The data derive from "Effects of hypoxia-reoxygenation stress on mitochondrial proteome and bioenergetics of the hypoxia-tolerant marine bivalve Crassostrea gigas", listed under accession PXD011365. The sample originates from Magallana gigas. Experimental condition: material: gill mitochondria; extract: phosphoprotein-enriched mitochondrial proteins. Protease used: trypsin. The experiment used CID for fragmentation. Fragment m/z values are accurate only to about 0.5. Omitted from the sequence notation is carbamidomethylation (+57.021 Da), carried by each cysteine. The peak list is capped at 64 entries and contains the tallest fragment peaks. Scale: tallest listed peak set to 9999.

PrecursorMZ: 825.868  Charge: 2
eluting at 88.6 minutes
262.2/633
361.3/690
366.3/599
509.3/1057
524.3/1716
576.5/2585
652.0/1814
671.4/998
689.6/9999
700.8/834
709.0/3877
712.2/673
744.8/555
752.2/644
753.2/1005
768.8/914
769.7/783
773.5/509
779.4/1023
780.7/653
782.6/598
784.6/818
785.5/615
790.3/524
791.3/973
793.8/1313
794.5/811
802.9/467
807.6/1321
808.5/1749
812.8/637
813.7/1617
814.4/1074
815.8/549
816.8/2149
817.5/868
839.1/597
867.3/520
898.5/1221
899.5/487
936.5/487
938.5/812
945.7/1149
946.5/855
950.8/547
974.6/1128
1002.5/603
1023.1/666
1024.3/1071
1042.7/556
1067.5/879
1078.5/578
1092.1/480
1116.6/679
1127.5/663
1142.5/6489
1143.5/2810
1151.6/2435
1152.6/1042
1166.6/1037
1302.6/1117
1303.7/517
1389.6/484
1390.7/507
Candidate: FSNCPNM(+15.99)LFYVDK - 0.98
PTMs: oxidation on M7
Calculated mass: 1649.7218 Da
Intensity explained: 34%
Bond coverage: 8 of 12
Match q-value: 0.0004
Protein match: Sushi, von Willebrand factor type A, EGF and pentraxin domain-containing protein 1 (A0A8W8JQB4)
Measured neutral mass: 1649.721 Da
Order not fixed by the main ion series: F1-S2, P5-M7, D12-K13
Fragment annotation:
262.2 → y2
361.3 → y3
524.3 → y4
671.4 → y5
784.6 → y6
1142.5 → y9
1302.6 → y10
652.0 → y10^2
709.0 → y11^2
509.3 → b4
867.3 → b7
1127.5 → b9
1389.6 → b11
816.8 → precursor-H2O^2
1143.5 → y9 13C
1303.7 → y10 13C
1390.7 → b11 13C